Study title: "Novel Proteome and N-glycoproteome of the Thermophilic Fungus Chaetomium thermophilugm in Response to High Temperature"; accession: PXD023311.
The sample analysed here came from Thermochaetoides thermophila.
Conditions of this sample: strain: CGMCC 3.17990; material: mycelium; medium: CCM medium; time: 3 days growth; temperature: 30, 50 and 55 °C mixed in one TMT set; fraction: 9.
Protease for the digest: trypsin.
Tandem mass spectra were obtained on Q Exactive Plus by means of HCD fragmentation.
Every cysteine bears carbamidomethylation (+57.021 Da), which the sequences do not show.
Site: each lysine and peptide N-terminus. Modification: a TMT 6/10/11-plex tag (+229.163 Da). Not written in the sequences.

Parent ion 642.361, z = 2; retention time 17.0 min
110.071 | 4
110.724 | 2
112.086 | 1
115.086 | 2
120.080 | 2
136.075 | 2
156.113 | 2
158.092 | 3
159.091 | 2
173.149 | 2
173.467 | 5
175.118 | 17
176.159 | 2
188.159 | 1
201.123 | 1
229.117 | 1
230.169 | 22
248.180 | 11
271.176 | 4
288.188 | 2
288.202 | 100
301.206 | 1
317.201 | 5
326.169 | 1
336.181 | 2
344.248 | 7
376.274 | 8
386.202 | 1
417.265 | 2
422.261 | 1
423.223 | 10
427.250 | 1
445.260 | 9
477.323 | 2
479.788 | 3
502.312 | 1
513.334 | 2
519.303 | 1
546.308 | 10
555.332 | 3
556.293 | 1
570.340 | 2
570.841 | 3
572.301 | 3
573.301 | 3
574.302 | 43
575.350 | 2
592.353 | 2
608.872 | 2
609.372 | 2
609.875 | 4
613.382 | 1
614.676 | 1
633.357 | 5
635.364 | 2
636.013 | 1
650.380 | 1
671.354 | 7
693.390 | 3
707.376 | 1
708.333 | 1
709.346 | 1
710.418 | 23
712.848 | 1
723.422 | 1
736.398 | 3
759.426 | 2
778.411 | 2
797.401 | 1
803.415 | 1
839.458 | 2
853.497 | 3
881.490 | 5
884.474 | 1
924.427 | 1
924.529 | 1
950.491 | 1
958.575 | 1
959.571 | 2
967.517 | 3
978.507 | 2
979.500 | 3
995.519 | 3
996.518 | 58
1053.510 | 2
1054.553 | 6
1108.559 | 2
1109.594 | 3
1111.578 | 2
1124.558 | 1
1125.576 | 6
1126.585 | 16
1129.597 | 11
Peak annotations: 175.118 (y1); 288.202 (y2); 710.418 (y6); 839.458 (y7); 967.517 (y8); 317.201 (b1); 445.260 (b2); 574.302 (b3); 671.354 (b4); 881.490 (b6); 996.518 (b7); 1109.594 (b8); 158.092 (y1-NH3); 271.176 (y2-NH3); 386.202 (y3-NH3); 693.390 (y6-NH3); 950.491 (y8-NH3); 427.250 (b2-H2O); 556.293 (b3-H2O); 978.507 (b7-H2O); 417.265 (a2); 546.308 (a3); 853.497 (a6); 633.357 (prec-H2O++); 201.123 (internal LD-CO); 229.117 (internal LD); 326.169 (internal PLD); 423.223 (internal PPLD); 112.086 (imm(R-NH3)); 230.169 (whole tag)
Rank 1: SQEPPLDLR
Reliability: 0.99
Chemical formula: C53[13C]4H95N14[15N]O18; Monoisotopic mass: 1282.7084 Da; Intensity explained: 67%; From protein: non-specific serine/threonine protein kinase (CTHT_0007940, G0RZX2); Taxon: Chaetomium thermophilum; Neutral mass: 1282.707 Da